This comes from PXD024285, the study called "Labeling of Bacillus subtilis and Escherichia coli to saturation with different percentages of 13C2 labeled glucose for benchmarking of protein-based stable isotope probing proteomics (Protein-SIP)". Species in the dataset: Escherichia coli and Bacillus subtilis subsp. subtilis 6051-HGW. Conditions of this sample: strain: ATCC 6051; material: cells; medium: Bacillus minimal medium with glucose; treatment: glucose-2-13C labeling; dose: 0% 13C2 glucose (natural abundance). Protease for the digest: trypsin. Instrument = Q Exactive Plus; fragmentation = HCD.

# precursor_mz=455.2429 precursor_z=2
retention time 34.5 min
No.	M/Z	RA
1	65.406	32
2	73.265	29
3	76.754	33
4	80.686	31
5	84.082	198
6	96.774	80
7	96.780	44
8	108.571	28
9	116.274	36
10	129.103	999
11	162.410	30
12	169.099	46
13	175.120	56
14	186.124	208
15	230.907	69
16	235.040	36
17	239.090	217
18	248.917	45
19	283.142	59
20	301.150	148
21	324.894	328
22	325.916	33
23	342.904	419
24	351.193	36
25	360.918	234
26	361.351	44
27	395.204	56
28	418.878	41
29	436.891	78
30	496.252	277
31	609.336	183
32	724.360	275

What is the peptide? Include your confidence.
GKDITGYR
Certainty: secure

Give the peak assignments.
imm(K-NH3) = 84.082, b2-NH3 = 169.099, y1 = 175.120, b2 = 186.124, b3-H2O = 283.142, b3 = 301.150, y3 = 395.204, y4 = 496.252, y5 = 609.336, y6 = 724.360

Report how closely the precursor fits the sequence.
That is an error of -0.4 ppm, since the calculated m/z is 455.2431.

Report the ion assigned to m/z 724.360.
The m/z 724.360 peak is y6, meaning the last 6 residues (DITGYR), charge 1+.